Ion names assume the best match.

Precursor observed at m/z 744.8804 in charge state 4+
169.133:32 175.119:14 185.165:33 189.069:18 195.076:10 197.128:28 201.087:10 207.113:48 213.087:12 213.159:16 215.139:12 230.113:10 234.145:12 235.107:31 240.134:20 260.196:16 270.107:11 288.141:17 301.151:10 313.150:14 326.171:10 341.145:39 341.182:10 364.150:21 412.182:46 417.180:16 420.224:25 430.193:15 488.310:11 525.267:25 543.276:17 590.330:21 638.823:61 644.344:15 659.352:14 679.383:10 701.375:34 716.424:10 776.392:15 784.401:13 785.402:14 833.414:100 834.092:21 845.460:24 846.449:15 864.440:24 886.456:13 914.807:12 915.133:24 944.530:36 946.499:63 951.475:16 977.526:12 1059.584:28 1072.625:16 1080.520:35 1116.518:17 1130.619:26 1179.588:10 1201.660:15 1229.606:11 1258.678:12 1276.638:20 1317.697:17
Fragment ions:
175.119  y1 +R
701.375  y6
864.440  y7 +Y
977.526  y8 +I
1317.697  y11 +PDK
659.352  y11(2+)
834.092  y21(3+)
914.807  y23(3+) +EI
235.107  b2 +YA
364.150  b3 +E
207.113  a2
Best hit: YAEIFEANRPMLSHPDKIYPGQMLR
Match confidence: highly likely
Modifications: none
Chemical formula: C134H206N36O37S2
Mass error: +4.7 ppm
Bond coverage: 8 of 24
Protein's organism: Ruegeria pomeroyi
Likely also present: MGVEKVELDDLLK (2+), giving b2 189.069, y2 260.196, b4 417.180, y4 488.310, b6 644.344, y7 845.460, y8 944.530, y9 1072.625, b10 1116.518, y10 1201.660, b11 1229.606

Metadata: Species listed for the study: Alteromonas macleodii and Ruegeria pomeroyi DSS-3. The sample: strain: DSS-3; material: cells; medium: glucose + acetate. Proteolytic enzyme: trypsin. The measurements were made on Orbitrap Fusion.